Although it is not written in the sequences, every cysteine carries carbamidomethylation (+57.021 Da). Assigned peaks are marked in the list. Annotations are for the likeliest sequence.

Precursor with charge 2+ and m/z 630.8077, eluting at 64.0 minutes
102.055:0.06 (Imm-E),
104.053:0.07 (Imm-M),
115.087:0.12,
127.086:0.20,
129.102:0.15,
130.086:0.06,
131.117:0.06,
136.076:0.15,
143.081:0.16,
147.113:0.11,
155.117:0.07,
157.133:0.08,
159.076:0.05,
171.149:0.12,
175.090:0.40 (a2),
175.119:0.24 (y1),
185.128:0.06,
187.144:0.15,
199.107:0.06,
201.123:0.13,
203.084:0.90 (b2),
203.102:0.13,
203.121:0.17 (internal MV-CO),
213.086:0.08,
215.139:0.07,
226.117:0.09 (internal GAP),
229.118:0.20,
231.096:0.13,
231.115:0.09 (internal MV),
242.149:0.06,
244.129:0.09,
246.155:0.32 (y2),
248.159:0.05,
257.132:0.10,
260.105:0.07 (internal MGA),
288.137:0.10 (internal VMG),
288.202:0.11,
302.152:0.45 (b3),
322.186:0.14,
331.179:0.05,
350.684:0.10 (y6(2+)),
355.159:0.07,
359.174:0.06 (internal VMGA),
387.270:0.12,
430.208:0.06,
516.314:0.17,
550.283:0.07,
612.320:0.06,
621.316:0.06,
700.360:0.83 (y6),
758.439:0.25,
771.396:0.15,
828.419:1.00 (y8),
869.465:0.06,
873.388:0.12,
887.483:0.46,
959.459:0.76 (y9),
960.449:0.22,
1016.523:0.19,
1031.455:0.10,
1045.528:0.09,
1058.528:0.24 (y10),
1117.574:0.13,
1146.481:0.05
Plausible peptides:
  AMVMGAPLEDAR	near certain, 99%
Modifications: none; Formula: C52H89N15O17S2; Precursor error: +0.5 ppm; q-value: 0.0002; Neutral mass: 1259.601 Da; Stretches of unproven order: A1-M2, G5-A6, P7-D10

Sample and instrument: Species of origin: Marchantia polymorpha. Sample details: run type: fraction series; material: thallus with rhizoids; pooled conditions: Tak-1, Tak-2, Mpfer-1, Mpmri-1; extract: strong cation exchange fractionation; fraction: SCX fraction 5. Proteolysis was carried out with trypsin. Acquired on Q Exactive Plus with HCD.